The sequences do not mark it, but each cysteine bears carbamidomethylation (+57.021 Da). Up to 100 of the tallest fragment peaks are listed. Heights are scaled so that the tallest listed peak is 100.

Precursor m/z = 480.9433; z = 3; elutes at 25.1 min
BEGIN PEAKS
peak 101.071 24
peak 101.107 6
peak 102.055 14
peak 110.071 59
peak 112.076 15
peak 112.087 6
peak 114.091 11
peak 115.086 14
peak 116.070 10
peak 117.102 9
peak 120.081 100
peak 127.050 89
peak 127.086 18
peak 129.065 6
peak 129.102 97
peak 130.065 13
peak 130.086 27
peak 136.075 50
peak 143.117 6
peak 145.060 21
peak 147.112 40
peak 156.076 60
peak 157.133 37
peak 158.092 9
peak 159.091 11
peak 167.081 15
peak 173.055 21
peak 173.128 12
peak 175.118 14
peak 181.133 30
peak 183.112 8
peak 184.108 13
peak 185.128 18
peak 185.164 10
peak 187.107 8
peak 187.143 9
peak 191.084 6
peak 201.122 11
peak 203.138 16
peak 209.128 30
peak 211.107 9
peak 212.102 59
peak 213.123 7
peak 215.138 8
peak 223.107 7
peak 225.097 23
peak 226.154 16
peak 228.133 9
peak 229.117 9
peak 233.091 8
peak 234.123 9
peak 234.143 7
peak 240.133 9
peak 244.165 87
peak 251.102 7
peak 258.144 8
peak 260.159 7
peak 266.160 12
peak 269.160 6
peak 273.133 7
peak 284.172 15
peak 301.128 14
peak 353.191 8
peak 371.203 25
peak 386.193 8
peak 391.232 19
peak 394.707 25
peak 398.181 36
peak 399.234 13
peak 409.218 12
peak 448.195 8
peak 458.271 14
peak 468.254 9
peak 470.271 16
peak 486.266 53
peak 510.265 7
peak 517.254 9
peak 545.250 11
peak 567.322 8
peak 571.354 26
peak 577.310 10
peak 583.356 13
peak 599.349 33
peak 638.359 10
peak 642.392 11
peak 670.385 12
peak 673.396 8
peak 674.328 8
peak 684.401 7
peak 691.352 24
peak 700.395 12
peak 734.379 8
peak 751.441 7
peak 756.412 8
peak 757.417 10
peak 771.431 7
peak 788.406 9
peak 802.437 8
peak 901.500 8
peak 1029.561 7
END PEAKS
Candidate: RLESIASTLVSHK
Posterior probability: 99%
Mods: none; Precursor error: -1.1 ppm; Explained intensity: 30%; Taxon: Equus caballus; Measured neutral mass: 1439.808 Da; Order taken from the database: R1-E3
Labelled peaks:
y1 147.112
y2 284.172
y3 371.203
y4 470.271
y5 583.356
y6 684.401
y7 771.431
b3 399.234
b4 486.266
b5 599.349
b6 670.385
b7 757.417
y1-H2O 129.102
y1-NH3 130.086
y2-H2O 266.160
y3-H2O 353.191
y11-H2O^2+ 577.310
b2-NH3^2+ 127.086
b4-H2O 468.254
a4 458.271
a5 571.354
a6 642.392
Imm-K 101.107
Imm-E 102.055
Imm-H 110.071
Imm-R-NH3 112.087

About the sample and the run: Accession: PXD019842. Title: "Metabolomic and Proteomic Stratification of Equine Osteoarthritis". The origin of the sample is Equus caballus. Cleavage enzyme: trypsin. Spectra from Q Exactive.